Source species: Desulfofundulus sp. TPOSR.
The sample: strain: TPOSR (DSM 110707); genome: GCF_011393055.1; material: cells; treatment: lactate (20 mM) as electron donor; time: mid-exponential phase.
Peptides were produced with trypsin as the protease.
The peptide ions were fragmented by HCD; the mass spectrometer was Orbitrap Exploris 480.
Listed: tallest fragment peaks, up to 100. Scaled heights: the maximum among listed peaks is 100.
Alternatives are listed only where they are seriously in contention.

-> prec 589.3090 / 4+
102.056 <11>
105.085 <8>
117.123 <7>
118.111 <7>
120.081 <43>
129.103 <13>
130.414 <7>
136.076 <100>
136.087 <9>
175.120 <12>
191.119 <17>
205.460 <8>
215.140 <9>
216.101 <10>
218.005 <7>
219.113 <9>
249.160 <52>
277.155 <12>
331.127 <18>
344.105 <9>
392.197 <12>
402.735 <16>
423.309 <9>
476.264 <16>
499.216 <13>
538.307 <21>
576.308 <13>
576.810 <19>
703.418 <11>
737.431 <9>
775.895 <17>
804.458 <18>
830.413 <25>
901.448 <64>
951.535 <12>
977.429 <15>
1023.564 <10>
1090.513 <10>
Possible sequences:
* YNEIREGDIIEAFTTEAVKR | 90%
Modifications: none | Molecular formula: C103H164N28O35 | Theoretical neutral mass: 2353.1914 Da | Precursor mass error: +6.6 ppm | Intensity explained: 41% | Protein: Translation initiation factor IF-2 (infB, A0A1M6B4N7) | Location: 829-848 | Measured neutral mass: 2353.207 Da
Marked peaks: imm. E (102.056), imm. F (120.081), imm. Y (136.076), y1 (175.120), y7(2+) (402.735), y8(2+) (476.264), y10(2+) (576.308), y6 (703.418), y7 (804.458), y8 (951.535), b8 (977.429), b9 (1090.513)